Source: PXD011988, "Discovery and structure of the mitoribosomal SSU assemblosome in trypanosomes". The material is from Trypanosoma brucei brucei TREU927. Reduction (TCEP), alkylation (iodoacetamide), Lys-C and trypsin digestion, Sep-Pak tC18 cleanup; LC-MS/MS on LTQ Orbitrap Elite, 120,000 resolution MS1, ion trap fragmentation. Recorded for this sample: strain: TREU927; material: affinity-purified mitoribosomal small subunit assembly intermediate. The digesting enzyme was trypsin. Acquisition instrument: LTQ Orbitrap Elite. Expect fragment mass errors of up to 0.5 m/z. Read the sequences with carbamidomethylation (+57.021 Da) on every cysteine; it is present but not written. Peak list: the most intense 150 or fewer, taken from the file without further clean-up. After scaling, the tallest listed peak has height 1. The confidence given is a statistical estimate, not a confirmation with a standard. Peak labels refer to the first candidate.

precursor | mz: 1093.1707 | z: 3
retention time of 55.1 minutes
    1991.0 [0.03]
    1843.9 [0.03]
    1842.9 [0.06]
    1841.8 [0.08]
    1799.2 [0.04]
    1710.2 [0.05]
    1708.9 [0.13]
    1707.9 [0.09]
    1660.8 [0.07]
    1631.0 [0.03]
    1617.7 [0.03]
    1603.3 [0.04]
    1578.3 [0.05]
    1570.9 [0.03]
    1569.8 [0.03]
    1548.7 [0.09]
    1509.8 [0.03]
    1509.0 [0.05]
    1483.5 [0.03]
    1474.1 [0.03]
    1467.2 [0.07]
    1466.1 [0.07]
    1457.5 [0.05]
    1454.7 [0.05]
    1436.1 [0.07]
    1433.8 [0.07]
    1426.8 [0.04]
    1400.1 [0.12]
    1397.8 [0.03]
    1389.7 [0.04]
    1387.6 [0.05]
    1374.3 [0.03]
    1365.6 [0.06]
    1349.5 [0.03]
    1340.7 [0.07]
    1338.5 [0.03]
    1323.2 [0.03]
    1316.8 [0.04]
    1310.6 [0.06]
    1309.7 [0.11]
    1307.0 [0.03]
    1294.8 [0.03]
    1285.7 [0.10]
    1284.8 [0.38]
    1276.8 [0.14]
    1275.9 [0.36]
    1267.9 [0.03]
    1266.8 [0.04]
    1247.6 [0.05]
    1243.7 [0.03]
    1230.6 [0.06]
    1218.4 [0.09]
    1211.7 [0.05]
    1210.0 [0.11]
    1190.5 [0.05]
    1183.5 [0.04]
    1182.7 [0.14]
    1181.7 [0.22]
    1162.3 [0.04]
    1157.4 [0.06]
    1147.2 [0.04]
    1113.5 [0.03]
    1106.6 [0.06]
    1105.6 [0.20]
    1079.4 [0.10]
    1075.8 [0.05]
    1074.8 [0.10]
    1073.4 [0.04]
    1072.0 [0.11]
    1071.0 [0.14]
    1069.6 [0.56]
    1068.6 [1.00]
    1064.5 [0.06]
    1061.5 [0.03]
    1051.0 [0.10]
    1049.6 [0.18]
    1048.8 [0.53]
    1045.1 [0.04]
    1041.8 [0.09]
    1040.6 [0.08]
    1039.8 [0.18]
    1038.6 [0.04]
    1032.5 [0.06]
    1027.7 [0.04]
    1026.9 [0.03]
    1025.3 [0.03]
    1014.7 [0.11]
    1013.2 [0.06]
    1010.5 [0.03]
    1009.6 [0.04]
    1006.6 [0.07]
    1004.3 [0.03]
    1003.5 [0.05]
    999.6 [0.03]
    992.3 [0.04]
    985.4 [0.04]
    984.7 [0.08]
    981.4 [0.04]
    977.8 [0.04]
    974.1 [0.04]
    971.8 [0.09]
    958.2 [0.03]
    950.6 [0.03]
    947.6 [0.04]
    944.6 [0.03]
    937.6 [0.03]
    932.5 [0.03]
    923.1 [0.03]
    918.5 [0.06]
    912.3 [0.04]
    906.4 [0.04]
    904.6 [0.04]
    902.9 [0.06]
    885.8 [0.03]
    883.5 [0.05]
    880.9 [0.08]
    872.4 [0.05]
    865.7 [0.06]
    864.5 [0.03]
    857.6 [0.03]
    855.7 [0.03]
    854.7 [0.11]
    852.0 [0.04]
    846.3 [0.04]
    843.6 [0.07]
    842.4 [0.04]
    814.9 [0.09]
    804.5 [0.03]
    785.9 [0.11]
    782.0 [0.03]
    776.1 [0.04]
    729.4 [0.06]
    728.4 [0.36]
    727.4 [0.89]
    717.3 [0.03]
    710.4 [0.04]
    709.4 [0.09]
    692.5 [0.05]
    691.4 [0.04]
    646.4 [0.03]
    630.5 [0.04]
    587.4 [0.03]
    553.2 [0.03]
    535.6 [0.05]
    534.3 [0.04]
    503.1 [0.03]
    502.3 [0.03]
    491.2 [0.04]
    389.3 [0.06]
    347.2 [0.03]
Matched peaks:
ion	m/z
y3	347.2
y6	630.5
b6-H2O	691.4
b6	709.4
y7	727.4
y7 13C	728.4
y14²⁺	785.9
y16²⁺	923.1
y18²⁺ or b17-H2O²⁺	1039.8
b17²⁺	1048.8
y10	1068.6
y10 13C	1069.6
b18²⁺	1105.6
y11	1181.7
b20-H2O²⁺ or b20-NH3²⁺	1210.0
b20²⁺	1218.4
b21²⁺	1275.9
y22²⁺	1284.8
y12	1309.7
y12 13C	1310.6
y24²⁺	1400.1
b12	1433.8
y13-H2O	1454.7
b13	1548.7
y14	1569.8
y14 13C	1570.9
b14	1708.9
Candidate sequences: {"LFFATEPQQHSFN[+0.9840]CPYQLPEDPPSVGDR": "favoured", "LFFATEPQQHSFNCPYQ[+0.9840]LPEDPPSVGDR": "outside chance", "LFFATEPQQ[+0.9840]HSFNCPYQLPEDPPSVGDR": "outside chance", "LFFATEPQ[+0.9840]QHSFNCPYQLPEDPPSVGDR": "outside chance"}
These differ only in where the modification sits.
Source protein: Protein phosphatase (Tb04.26G5.600, Q585I2)
Protein positions: 140-167
Organism: Trypanosoma brucei